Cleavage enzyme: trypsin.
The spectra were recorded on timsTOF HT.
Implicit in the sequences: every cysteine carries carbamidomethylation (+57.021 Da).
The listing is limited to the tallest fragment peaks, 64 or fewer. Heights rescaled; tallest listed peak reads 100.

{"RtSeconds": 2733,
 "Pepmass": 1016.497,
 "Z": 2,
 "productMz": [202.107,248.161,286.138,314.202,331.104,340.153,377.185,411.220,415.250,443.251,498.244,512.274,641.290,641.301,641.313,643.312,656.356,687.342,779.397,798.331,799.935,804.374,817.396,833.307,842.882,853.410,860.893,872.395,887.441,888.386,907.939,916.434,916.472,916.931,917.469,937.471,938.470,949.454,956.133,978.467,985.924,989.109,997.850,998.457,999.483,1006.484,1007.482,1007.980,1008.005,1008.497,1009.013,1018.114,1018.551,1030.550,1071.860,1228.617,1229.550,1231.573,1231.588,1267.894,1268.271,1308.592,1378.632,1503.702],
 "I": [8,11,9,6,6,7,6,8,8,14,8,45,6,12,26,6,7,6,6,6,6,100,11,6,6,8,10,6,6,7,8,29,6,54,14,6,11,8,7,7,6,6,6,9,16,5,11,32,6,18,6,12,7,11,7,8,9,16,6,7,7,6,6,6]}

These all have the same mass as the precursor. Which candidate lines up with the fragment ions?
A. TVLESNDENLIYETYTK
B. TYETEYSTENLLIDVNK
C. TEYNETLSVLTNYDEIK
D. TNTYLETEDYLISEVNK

Option A.

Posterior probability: 99%
Annotation: 248.161 y2, 314.202 b3, 411.220 y3, 443.251 b4, 512.274 y4, 641.313 y5, 804.374 y6, 888.386 b8, 916.434 y15^2, 916.931 y15^2 iso1, 917.469 y7, 1007.482 parent-H2O^2, 1007.980 parent-NH3^2, 1030.550 y8, 1228.617 b11, 1503.702 b13-NH3